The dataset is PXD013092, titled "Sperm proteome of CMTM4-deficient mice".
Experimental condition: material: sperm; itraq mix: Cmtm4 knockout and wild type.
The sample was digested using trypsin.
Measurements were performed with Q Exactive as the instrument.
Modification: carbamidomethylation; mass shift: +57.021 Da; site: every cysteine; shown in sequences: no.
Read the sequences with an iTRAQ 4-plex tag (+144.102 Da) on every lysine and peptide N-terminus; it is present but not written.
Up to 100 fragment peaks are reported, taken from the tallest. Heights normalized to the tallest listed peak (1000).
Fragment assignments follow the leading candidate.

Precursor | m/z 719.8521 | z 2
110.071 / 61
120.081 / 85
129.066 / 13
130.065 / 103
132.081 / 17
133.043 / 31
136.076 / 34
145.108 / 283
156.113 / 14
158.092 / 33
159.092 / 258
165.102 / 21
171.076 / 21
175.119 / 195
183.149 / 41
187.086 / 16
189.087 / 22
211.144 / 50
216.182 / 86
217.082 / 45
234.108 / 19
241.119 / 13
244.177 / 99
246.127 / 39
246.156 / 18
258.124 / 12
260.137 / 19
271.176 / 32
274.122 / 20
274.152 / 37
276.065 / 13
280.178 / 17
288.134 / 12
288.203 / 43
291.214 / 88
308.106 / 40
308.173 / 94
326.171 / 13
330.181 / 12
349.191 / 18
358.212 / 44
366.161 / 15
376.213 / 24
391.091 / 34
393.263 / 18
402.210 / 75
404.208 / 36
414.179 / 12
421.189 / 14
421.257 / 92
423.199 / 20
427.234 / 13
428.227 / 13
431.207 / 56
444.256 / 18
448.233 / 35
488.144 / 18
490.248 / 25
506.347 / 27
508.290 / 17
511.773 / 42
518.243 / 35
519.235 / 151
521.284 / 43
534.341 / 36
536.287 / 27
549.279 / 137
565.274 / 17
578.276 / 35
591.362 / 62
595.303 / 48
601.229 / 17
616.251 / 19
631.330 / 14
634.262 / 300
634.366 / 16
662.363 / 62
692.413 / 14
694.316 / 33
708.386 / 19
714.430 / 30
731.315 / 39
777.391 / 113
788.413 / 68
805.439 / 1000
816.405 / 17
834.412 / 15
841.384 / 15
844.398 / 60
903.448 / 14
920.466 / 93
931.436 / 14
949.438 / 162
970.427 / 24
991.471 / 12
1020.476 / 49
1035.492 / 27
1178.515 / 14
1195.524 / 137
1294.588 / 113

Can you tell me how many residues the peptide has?
Residue count: 10.

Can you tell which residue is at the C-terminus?
Arginine, symbol R.

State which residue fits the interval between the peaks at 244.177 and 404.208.
The spacing of 160.031 matches cysteine (C) with carbamidomethylation, whose residue mass is 160.031.

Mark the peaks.
175.119 [y1] | 288.203 [y2] | 448.233 [y3] | 595.303 [y4] | 708.386 [y5] | 805.439 [y6] | 920.466 [y7] | 1035.492 [y8] | 1195.524 [y9] | 244.177 [b1] | 404.208 [b2] | 519.235 [b3] | 634.262 [b4] | 731.315 [b5] | 844.398 [b6] | 991.471 [b7] | 158.092 [y1-NH3] | 271.176 [y2-NH3] | 431.207 [y3-NH3] | 578.276 [y4-NH3] | 788.413 [y6-NH3] | 616.251 [b4-H2O] | 216.182 [a1] | 376.213 [a2] | 816.405 [a6] | 183.149 [internal PL-CO] | 211.144 [internal PL] | 246.127 [internal CL-CO] | 274.122 [internal CL] | 276.065 [internal CD] | 308.106 [internal FC] | 326.171 [internal DPL] | 358.212 [internal PLF] | 391.091 [internal CDD] | 421.189 [internal LFC] | 488.144 [internal CDDP] | 518.243 [internal PLFC] | 631.330 [internal PLFCL] | 120.081 [F immonium] | 133.043 [C(cam) immonium] | 145.108 [cleaved tag]

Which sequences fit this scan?
VCDDPLFCLR [99%]

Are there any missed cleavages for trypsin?
Missed cleavages: none.

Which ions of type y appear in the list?
y1, y2, y3, y4, y5, y6, y7, y8 and y9.